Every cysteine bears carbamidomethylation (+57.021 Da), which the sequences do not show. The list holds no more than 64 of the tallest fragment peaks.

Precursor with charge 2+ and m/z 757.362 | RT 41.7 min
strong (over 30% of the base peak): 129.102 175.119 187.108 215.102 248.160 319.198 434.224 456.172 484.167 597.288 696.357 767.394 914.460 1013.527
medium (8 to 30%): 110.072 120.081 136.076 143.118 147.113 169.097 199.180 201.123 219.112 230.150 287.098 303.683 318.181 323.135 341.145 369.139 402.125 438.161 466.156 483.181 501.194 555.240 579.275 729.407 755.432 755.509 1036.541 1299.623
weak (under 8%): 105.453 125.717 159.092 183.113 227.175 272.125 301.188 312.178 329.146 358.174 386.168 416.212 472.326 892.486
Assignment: VDGNDVFAVYN[+0.9840]ATK, probability 0.99
Modifications: deamidation on N11; Elemental formula: C67H100N16O24; Theoretical neutral mass: 1512.7096 Da; Bonds covered: 12 of 13; Observed mass: 1512.709 Da
Assignments: 120.081 = imm(F); 129.102 = y1-H2O; 136.076 = imm(Y); 147.113 = y1; 187.108 = a2; 215.102 = b2; 219.112 = int. FA; 230.150 = y2-H2O; 248.160 = y2; 272.125 = b3; 287.098 = int. DGN; 301.188 = y3-H2O; 318.181 = int. VFA; 319.198 = y3; 329.146 = int. NDV; 358.174 = a4; 369.139 = b4-NH3; 386.168 = b4; 402.125 = int. DGND; 416.212 = y4-H2O; 434.224 = y4; 483.181 = b5-H2O; 484.167 = b5-NH3; 501.194 = b5; 579.275 = y5-H2O; 597.288 = y5; 696.357 = y6; 767.394 = y7; 914.460 = y8; 1013.527 = y9; 1299.623 = y12

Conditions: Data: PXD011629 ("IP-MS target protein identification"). Sample details: material: SDS-PAGE gel band of immunoprecipitate; treatment: immunoprecipitation with monoclonal antibody; extract: antibody pull-down, in-gel digest. The sample was digested using trypsin. Acquired with HCD fragmentation.